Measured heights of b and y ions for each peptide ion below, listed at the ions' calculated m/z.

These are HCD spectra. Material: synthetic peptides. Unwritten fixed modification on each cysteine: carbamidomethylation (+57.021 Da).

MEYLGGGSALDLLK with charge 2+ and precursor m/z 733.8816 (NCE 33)
147.113 10 y(1)
260.197 10 y(2)
261.090 100 b(2)
373.281 12 y(3)
424.154 54 b(3)
488.308 12 y(4)
522.308 2 y(11)++
537.238 2 b(4)
601.392 6 y(5)
759.461 3 y(7)
816.483 7 y(8)
873.504 16 y(9)
930.525 72 y(10)
1043.609 22 y(11)
1206.673 11 y(12)

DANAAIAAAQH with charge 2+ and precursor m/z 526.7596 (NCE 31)
156.077 34 y(1)
187.071 28 b(2)
284.135 16 y(2)
301.114 59 b(3)
355.172 24 y(3)
372.151 49 b(4)
426.210 26 y(4)
443.188 37 b(5)
497.247 100 y(5)
556.273 5 b(6)
610.331 81 y(6)
681.368 72 y(7)
752.405 27 y(8)
866.448 10 y(9)

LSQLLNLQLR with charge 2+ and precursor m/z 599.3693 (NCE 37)
175.119 21 y(1)
201.123 8 b(2)
288.203 12 y(2)
329.182 25 b(3)
416.262 18 y(3)
442.266 7 b(4)
529.346 24 y(4)
643.389 77 y(5)
756.473 100 y(6)
869.557 67 y(7)
997.615 18 y(8)
1084.647 15 y(9)

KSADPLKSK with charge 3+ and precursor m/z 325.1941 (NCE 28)
147.113 32 y(1)
216.134 17 b(2)
234.145 52 y(2)
286.692 100 y(5)++
362.240 45 y(3)
402.198 43 b(4)
423.240 17 y(8)++
475.324 48 y(4)
499.251 7 b(5)
572.377 47 y(5)
612.335 4 b(6)
687.404 17 y(6)
758.441 3 y(7)

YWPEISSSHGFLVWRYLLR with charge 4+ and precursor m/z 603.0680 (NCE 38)
175.119 58 y(1)
350.150 20 b(2)
487.282 6 y(11)+++
503.303 4 y(7)++
564.350 11 y(4)
574.314 19 y(14)+++
633.380 4 y(9)++
661.890 46 y(10)++
730.420 33 y(11)++
773.936 22 y(12)++
817.452 37 y(13)++
860.968 100 y(14)++
917.510 62 y(15)++
982.031 35 y(16)++

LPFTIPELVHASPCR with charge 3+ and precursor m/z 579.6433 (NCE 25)
211.144 20 b(2)
358.213 6 b(3)
364.169 15 y(6)++
413.703 3 y(7)++
432.202 3 y(3)
459.260 8 b(4)
470.245 5 y(8)++
519.234 9 y(4)
572.344 8 b(5)
583.293 100 y(10)++
590.271 14 y(5)
609.848 3 b(11)++
639.835 21 y(11)++
690.359 35 y(12)++
727.330 11 y(6)
763.893 56 y(13)++
798.440 2 b(7)
812.419 11 y(14)++
826.399 3 y(7)
1010.592 2 b(9)
1165.578 8 y(10)

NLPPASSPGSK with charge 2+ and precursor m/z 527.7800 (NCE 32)
147.113 2 y(1)
228.134 6 b(2)
325.187 5 b(3)
365.690 24 y(8)++
388.219 6 y(4)
414.217 100 y(9)++
475.251 2 y(5)
562.283 3 y(6)
633.320 6 y(7)
730.373 29 y(8)
827.426 39 y(9)

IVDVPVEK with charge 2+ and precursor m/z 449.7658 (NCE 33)
147.113 11 y(1)
213.160 12 b(2)
276.155 20 y(2)
328.187 8 b(3)
375.224 4 y(3)
472.277 100 y(4)
571.345 20 y(5)
686.372 43 y(6)
785.440 21 y(7)

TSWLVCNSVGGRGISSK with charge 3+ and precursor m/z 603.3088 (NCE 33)
147.113 11 y(1)
161.092 24 y(3)++
189.087 16 b(2)
234.145 8 y(2)
321.177 12 y(3)
375.166 15 b(3)
381.217 3 y(8)++
430.751 1 y(9)++
474.267 5 y(10)++
488.250 6 b(4)
491.282 3 y(5)
531.289 11 y(11)++
611.304 87 y(12)++
660.838 100 y(13)++
704.405 8 y(7)
717.380 68 y(14)++
761.426 38 y(8)
810.420 24 y(15)++
853.936 3 y(16)++
860.495 14 y(9)
947.527 17 y(10)
1061.570 18 y(11)
1221.600 16 y(12)
1320.669 4 y(13)

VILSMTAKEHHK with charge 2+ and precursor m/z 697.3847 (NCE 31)
147.113 17 y(1)
213.160 100 b(2)
284.172 28 y(2)
326.244 19 b(3)
413.276 11 b(4)
421.231 23 y(3)
425.730 5 y(7)++
491.250 10 y(8)++
534.766 28 y(9)++
550.273 17 y(4)
591.308 73 y(10)++
624.332 9 b(11)++
647.850 17 y(11)++
678.368 18 y(5)
749.405 25 y(6)
850.453 43 y(7)
973.539 9 b(9)
981.493 30 y(8)
1068.526 68 y(9)
1110.598 14 b(10)
1181.609 60 y(10)
1247.656 4 b(11)

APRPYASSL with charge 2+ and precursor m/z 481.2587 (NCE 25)
132.102 47 y(1)
169.097 2 b(2)
219.134 77 y(2)
293.161 3 b(5)++
306.166 14 y(3)
325.198 10 b(3)
328.679 9 b(6)++
372.195 11 b(7)++
377.203 2 y(4)
415.711 15 b(8)++
445.740 6 y(8)++
585.314 19 b(5)
637.319 6 y(6)
656.352 71 b(6)
743.383 100 b(7)
793.420 3 y(7)
830.416 83 b(8)
890.473 2 y(8)

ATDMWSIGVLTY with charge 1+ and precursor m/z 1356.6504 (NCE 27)
283.129 13 y(2)
288.119 29 b(3)
396.213 15 y(3)
419.159 38 b(4)
552.303 4 y(5)
605.239 78 b(5)
665.387 28 y(6)
692.271 65 b(6)
752.419 17 y(7)
805.355 48 b(7)
862.376 84 b(8)
938.498 8 y(8)
961.445 100 b(9)
1074.529 37 b(10)
1175.577 15 b(11)